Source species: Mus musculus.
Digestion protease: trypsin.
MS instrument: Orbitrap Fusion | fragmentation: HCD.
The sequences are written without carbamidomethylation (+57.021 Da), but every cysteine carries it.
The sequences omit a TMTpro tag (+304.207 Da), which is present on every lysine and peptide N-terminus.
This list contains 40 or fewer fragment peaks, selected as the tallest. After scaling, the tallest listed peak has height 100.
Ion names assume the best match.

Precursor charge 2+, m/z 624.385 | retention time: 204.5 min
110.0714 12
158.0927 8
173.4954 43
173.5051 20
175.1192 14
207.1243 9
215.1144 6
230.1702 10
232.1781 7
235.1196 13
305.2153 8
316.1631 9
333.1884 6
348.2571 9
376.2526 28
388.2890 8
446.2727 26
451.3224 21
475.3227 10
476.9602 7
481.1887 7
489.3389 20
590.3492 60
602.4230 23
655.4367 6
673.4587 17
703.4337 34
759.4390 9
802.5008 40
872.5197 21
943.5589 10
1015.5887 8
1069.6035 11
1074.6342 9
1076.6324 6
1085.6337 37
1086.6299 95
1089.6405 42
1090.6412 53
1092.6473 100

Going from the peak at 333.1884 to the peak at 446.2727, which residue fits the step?
It works out to 113.0843, which fits leucine or isoleucine (L/I) (residue mass 113.0841).

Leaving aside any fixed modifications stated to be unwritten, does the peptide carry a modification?
No, none.

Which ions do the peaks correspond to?
158.0927 y1-NH3; 175.1192 y1; 215.1144 y2-NH3; 305.2153 whole tag; 316.1631 y3-NH3; 333.1884 y3; 348.2571 a1; 376.2526 b1; 446.2727 y4; 489.3389 b2; 602.4230 b3; 673.4587 b4; 759.4390 y7; 802.5008 b5; 872.5197 y8

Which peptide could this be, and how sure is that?
AILAELTGR
Assignment confidence: 99%

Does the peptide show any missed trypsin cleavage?
No missed cleavages.

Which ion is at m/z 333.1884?
What appears at m/z 333.1884 is y3, namely the last 3 residues (TGR), charge 1+.